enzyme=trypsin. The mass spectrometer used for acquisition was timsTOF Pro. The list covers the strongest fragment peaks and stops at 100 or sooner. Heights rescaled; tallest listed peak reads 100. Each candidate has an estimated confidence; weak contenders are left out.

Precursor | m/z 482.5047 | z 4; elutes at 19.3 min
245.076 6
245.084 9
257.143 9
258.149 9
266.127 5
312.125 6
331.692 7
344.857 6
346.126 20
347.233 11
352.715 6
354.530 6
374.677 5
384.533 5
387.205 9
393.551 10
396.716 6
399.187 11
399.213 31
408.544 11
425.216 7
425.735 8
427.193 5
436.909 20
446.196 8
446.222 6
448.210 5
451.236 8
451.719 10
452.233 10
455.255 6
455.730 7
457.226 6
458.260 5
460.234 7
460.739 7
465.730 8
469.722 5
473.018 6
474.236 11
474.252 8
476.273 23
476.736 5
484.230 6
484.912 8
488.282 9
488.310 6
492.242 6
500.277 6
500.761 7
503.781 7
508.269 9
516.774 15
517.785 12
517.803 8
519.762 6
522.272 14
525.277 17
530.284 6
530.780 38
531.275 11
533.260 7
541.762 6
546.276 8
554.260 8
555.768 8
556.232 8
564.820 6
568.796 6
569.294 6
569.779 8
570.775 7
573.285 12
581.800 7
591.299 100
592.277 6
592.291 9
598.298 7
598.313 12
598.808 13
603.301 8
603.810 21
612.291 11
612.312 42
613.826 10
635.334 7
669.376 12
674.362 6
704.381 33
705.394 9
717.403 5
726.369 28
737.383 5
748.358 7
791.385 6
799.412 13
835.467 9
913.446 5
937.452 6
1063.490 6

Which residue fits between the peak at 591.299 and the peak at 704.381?
gap=113.082; residue=leucine or isoleucine (L/I); residue mass=113.084

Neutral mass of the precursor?
1925.990 Da, found by subtracting 1.00728 from the m/z and multiplying the difference by 4.

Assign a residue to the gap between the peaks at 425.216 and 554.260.
They sit 129.044 apart, and that matches glutamate (E) (residue mass 129.043).

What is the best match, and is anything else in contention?
SSHLEKHQLYIDETVK
Probability: 0.99

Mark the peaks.
347.23	y3
476.27	y4
591.30	y5
704.38	y6
312.13	b3
425.22	b4
554.26	b5
474.24	b8++
530.78	b9++
612.31	b10++
408.54	b10+++
726.37	b12++
458.26	y4-H2O
573.29	y5-H2O
465.73	b8-NH3++
522.27	b9-NH3++
603.30	b10-H2O++
346.13	int DET